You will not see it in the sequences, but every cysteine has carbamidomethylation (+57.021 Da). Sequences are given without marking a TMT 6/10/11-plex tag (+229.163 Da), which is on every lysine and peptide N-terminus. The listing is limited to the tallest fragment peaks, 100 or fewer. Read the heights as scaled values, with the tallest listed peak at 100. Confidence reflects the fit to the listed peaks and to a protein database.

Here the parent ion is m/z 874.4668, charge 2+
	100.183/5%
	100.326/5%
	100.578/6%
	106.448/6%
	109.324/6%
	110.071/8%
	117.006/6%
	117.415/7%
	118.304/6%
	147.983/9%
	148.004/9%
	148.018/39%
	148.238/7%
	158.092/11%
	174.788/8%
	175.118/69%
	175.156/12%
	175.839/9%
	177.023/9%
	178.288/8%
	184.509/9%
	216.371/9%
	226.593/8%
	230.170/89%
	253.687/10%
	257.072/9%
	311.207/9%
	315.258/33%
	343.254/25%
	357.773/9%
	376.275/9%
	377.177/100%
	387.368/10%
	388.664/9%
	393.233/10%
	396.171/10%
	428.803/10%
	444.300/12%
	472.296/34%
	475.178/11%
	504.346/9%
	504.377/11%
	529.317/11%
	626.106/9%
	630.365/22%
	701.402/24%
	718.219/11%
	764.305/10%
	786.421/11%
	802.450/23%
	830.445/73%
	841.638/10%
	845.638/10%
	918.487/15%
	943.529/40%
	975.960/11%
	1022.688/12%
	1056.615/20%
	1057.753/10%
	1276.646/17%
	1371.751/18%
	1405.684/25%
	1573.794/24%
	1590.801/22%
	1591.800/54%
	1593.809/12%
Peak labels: y1 +R = 175.118; y3 +SD = 377.177; y8 = 918.487; y12 = 1276.646; y13 +E = 1405.684; b1 +L = 343.254; b2 +E = 472.296; b4 +TG = 630.365; b5 +A = 701.402; b6 +E = 830.445; b7 +L = 943.529; b8 +L = 1056.615; b11 +SLD = 1371.751; y1-NH3 = 158.092; y4-NH3 = 475.178; a1 = 315.258; a2 = 444.300; a6 = 802.450; intact tag = 230.170
Match: LETGAELLSLDSDR (prob. 99%)
Calculated mass: 1746.9202 Da
Error: -0.7 ppm
Intensity explained: 56%
Measured neutral mass: 1746.919 Da
Order not shown by the fragments: T3-G4, S9-D11, S12-D13

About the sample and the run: Sample source (organism): Mus musculus. Protease: trypsin. Mass spectrometer used: Orbitrap Fusion Lumos.